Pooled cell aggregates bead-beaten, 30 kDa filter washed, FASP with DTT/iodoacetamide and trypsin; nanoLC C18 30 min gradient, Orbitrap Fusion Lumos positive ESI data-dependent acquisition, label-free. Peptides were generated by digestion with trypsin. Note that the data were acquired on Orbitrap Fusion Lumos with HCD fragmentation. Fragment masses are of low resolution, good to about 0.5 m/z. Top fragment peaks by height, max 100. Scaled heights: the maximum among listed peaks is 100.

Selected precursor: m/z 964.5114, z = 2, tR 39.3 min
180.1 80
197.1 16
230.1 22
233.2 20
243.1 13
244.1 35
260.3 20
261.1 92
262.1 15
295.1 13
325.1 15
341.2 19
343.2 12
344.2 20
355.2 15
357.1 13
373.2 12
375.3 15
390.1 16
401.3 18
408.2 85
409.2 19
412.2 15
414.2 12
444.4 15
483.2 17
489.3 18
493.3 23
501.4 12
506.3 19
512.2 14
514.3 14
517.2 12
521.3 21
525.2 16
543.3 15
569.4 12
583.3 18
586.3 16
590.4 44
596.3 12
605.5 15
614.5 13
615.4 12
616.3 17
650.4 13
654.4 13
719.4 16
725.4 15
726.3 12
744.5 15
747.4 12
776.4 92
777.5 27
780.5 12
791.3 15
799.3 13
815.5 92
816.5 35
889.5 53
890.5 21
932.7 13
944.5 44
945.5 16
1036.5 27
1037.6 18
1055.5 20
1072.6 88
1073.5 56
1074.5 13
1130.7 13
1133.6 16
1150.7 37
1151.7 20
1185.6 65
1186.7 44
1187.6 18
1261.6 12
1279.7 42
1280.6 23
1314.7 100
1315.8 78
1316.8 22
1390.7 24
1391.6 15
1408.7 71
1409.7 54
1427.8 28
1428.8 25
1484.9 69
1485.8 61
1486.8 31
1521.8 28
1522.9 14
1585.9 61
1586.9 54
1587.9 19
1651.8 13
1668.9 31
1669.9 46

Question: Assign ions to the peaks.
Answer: b3 = 230.1, b4 = 343.2, b5 = 444.4, b6-H2O = 483.2, y4-NH3 = 489.3, b6 = 501.4, y4 = 506.3, a7 = 586.3, b7-H2O = 596.3, y5 = 605.5, b7 = 614.5, b8-H2O = 725.4, y7 = 815.5, y7+i = 816.5, y8 = 944.5, y8+i = 945.5, y9-NH3 = 1055.5, y9 = 1072.6, y9+i = 1073.5, y10 = 1185.6, y10+i = 1186.7, y11 = 1314.7, y11+i = 1315.8, y12 = 1427.8, y12+i = 1428.8, y13 = 1484.9, y13+i = 1485.8, y14 = 1585.9, y14+i = 1586.9

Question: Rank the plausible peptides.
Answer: AASITGLEIQEPLVEMAR
Probability correct: 0.99